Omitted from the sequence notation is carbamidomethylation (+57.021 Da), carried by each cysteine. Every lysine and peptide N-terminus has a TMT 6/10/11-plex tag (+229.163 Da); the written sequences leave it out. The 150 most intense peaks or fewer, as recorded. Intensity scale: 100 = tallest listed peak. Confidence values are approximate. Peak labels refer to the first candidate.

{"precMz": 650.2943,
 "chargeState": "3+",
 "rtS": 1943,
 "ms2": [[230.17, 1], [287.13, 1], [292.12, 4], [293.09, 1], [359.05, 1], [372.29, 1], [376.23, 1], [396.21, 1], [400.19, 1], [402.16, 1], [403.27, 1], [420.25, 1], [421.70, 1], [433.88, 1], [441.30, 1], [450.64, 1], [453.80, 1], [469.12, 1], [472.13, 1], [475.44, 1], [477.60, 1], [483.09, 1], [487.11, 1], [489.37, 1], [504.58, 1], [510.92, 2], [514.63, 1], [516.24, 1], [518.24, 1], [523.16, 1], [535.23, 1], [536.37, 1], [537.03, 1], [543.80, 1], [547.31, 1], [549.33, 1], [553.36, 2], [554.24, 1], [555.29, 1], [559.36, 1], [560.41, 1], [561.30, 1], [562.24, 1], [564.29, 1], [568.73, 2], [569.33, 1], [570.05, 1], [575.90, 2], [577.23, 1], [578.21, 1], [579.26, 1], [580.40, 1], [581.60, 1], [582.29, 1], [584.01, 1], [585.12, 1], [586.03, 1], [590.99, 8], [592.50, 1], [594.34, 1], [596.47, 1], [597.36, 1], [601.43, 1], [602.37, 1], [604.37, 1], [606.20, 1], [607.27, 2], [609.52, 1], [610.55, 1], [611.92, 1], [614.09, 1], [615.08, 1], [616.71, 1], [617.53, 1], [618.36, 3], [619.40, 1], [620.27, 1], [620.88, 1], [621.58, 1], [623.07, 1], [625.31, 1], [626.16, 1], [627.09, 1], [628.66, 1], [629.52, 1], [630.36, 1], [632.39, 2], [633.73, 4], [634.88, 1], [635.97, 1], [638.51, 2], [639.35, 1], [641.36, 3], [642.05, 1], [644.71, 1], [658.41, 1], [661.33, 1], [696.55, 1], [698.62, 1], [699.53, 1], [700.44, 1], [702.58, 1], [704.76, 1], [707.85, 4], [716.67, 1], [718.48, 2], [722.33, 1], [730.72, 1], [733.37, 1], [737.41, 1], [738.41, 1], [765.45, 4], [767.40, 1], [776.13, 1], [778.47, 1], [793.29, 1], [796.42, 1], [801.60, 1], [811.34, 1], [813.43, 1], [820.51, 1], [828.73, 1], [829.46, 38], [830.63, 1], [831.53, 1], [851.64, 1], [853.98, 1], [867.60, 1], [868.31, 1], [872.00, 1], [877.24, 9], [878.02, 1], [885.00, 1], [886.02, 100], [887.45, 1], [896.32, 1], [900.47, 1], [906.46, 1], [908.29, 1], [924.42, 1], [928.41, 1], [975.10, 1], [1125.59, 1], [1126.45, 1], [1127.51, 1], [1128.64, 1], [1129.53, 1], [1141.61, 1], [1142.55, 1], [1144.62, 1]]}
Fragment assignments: 292.12 = y2; 568.73 = b6++; 641.36 = b7-H2O++; 707.85 = b8++; 765.45 = b9++; 829.46 = b10++; 877.24 = b11-H2O++; 886.02 = b11++
Ranked matches:
1) GM[Oxidation]KDDDYDDQLC 99%
Modified residues: oxidation on M2 | Share of listed intensity explained: 67% | Bond coverage: 5 of 11 | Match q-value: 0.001 | Protein: Beta-arrestin-2 (ARRB2, P32121) | Taxon: Homo sapiens | Precursor neutral mass: 1947.861 Da

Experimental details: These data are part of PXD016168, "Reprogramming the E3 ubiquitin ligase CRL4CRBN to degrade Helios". Sample source (organism): Homo sapiens. The sample: run type: fraction series; strain: Jurkat; material: cells; health: T-cell acute lymphoblastic leukemia cell line; time: 4 hours; tmt channels: vehicle (DMSO) x3, ALV1 1 µM, ALV2 1 µM; fraction: 2. Protein digestion was performed with trypsin. Fragmentation: CID; instrument: Orbitrap Fusion Lumos. Expect fragment mass errors of up to 0.5 m/z.